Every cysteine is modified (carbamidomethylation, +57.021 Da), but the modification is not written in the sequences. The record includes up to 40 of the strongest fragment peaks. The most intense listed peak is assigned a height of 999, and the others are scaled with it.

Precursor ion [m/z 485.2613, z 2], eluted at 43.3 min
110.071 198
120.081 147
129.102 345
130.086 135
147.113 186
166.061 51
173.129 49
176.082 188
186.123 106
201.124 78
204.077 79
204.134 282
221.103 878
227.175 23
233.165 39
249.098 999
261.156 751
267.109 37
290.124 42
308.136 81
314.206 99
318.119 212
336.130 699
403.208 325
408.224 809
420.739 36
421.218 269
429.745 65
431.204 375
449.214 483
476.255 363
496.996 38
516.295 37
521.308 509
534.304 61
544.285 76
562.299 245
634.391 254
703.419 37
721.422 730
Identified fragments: immonium H 110.071; immonium F 120.081; y1-H2O+ 129.102; y1-NH3+ 130.086; y1+ 147.113; int. SL-CO 173.129; y2-H2O+ 186.123; int. SL 201.124; y2+ 204.134; a2+ 221.103; int. LL 227.175; b2+ 249.098; y3+ 261.156; a3+ 308.136; int. SLL 314.206; b3-H2O+ 318.119; b3+ 336.130; y4+ 408.224; y8-H2O++ 420.739; a4+ 421.218; y8++ 429.745; b4-H2O+ 431.204; b4+ 449.214; prec-H2O++ 476.255; y5+ 521.308; a5+ 534.304; b5-H2O+ 544.285; b5+ 562.299; y6+ 634.391; y7-H2O+ 703.419; y7+ 721.422
Candidates, best first:
#1 [Gln->pyro-Glu]-QHSLLFGGK (99%)
PTMs: cyclisation to pyroglutamate on the N-terminus
Formula: C45H68N12O12
Monoisotopic mass: 968.5080 Da
Explained intensity: 92%
Bond coverage: 8 of 8
Taxon: Homo sapiens
Neutral mass: 968.508 Da
Order not shown by the fragments: none

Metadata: Organism: Homo sapiens. Ions fragmented via HCD.